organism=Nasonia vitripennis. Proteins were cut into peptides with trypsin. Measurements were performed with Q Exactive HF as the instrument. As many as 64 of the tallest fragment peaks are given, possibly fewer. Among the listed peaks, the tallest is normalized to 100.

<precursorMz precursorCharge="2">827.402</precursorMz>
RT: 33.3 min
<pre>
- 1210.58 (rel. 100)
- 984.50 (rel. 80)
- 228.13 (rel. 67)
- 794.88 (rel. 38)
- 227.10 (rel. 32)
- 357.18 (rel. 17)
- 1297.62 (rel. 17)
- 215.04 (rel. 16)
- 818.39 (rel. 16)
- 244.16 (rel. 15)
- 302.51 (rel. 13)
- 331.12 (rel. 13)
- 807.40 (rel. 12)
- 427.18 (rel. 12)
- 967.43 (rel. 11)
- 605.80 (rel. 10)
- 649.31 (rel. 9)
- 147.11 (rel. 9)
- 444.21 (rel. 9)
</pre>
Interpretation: LNESPEPSQEVEAPK (confidence 0.99)
PTMs: none
Monoisotopic mass: 1652.7893 Da
Matched intensity: 62%
Organism: Nasonia vitripennis
Precursor neutral mass: 1652.789 Da
Residues the ladder does not order: L1-N2, P5-E6, P7-A13
Matched peaks: [(147.11, "y1+"), (227.10, "int. PE"), (228.13, "b2+"), (244.16, "y2+"), (331.12, "int. NES"), (357.18, "b3+"), (427.18, "b4-NH3+"), (444.21, "b4+"), (605.80, "y11++"), (649.31, "y12++"), (818.39, "precursor-H2O++"), (984.50, "y9+"), (1297.62, "y12+")]